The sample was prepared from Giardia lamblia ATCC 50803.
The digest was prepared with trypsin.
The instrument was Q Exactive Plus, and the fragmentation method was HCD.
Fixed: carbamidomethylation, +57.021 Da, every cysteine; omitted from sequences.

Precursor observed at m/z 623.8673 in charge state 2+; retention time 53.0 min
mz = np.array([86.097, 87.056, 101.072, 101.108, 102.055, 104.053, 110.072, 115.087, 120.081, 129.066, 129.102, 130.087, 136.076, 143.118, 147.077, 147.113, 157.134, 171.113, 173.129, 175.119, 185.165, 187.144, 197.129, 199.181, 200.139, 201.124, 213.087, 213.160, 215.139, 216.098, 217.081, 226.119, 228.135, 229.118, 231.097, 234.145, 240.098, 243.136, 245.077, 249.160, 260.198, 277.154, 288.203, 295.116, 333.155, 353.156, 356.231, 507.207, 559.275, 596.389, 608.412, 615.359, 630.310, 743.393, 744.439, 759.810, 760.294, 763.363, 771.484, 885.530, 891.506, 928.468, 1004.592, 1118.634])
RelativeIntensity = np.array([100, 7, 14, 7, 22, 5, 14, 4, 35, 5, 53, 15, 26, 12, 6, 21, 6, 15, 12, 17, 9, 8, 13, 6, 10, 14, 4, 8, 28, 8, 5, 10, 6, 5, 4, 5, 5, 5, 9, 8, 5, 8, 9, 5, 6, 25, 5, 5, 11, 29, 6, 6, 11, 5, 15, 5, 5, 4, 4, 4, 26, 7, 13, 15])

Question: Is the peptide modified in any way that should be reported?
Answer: No, there is none to report.

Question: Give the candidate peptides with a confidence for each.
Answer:
- KNIFGNVVTVR (confidence 99%)

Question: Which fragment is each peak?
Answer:
86.097 immonium L/I
87.056 immonium N
101.108 a1
120.081 immonium F
175.119 y1
226.119 b2-NH3
356.231 b3
615.359 parent-NH3++
744.439 y7
891.506 y8
1004.592 y9
1118.634 y10

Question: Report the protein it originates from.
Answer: pyruvate dehydrogenase (NADP(+)) (GL50803_00114609, E2RTZ1, Giardia intestinalis), residues 54 to 64.

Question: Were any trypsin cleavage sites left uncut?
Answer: Uncut after K1; total 1.

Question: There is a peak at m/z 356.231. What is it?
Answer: The peak at m/z 356.231 comes from b3, that is, the first 3 residues (KNI), charge 1+.